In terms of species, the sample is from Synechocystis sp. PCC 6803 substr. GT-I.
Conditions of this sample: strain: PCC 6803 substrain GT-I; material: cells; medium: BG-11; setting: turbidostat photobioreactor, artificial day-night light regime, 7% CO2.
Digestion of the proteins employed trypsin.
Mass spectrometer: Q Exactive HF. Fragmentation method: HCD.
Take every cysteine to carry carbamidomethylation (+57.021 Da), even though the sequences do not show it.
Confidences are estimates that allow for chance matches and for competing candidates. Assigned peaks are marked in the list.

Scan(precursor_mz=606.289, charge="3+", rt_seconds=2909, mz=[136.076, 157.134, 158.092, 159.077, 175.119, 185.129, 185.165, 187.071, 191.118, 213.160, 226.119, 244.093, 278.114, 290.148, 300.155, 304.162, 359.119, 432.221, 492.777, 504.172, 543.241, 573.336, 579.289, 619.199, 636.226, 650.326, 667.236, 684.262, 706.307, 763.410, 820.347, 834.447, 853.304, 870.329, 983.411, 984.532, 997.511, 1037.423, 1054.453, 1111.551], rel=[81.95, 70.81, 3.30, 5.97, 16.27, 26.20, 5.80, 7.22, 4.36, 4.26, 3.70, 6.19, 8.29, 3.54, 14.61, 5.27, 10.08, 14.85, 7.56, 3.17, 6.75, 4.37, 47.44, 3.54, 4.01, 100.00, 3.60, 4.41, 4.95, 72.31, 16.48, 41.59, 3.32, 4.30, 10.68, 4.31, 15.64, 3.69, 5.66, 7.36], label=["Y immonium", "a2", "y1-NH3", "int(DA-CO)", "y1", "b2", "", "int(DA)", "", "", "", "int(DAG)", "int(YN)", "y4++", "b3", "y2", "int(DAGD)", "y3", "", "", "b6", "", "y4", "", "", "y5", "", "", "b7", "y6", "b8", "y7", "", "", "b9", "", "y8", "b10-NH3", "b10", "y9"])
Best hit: AIDAGDYNYAIAFQER
Estimated probability: 99%
Modified residues: none
Molecular formula: C81H117N21O27
Theoretical neutral mass: 1815.8428 Da
Matched intensity: 91%
Bond coverage: 12 of 15
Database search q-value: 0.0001
Protein: Geranylgeranyl diphosphate reductase (chlP, Q55087)
Observed mass: 1815.845 Da